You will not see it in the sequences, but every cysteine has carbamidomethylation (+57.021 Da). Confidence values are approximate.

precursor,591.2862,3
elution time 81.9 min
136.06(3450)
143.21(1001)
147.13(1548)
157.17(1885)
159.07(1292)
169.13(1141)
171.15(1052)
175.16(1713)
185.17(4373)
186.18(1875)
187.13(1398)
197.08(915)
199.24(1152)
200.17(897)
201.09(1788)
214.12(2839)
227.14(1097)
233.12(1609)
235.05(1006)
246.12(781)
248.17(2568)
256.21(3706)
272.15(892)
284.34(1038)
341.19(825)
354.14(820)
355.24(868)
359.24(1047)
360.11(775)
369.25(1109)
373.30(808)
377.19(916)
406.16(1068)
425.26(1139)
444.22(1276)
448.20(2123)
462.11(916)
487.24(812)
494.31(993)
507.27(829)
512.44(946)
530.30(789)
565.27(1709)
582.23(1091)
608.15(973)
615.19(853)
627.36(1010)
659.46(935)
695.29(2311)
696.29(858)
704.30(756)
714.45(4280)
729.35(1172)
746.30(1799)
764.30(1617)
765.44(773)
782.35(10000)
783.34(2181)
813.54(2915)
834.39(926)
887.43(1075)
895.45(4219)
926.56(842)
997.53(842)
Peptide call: VNASAYSALISSCAETK [99%]
Modifications: only the fixed ones | Formula: C74H122N20O28S | Monoisotopic mass: 1770.8458 Da | Error: -5.1 ppm | Explained intensity: 42% | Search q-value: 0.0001 | Source protein: PROP1-like PPR domain-containing protein (AB1Y20_016988, A0AB34I7K7) | Position in protein: 191-207 | Species: Prymnesium parvum | Residues whose order the peaks leave open: V1-N2, A3-L9
Explained peaks:
ion	m/z
immonium Y	136.06
y1	147.13
b2-17	197.08
b2	214.12
y2	248.17
b4-18	354.14
y3-18	359.24
y3	377.19
b5-18	425.26
y4	448.20
b11-18^2	530.30
y5	608.15
y6	695.29
y6+i	696.29
b8 or y7-18	764.30
y7	782.35
y7+i	783.34
b16^2	813.54
y8	895.45

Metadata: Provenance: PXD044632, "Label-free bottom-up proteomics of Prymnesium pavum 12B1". Sample origin: Prymnesium parvum. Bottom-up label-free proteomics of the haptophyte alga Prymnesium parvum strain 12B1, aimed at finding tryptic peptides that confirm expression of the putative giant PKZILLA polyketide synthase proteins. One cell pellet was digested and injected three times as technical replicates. Sample conditions: strain: 12B1; material: lyophilized cell pellet; extract: tryptic peptides (urea/SDS lysate). The peptides result from digestion with trypsin. Precursors were fragmented using HCD; instrument: Orbitrap Fusion. MS2 resolution: low (0.5 m/z tolerance).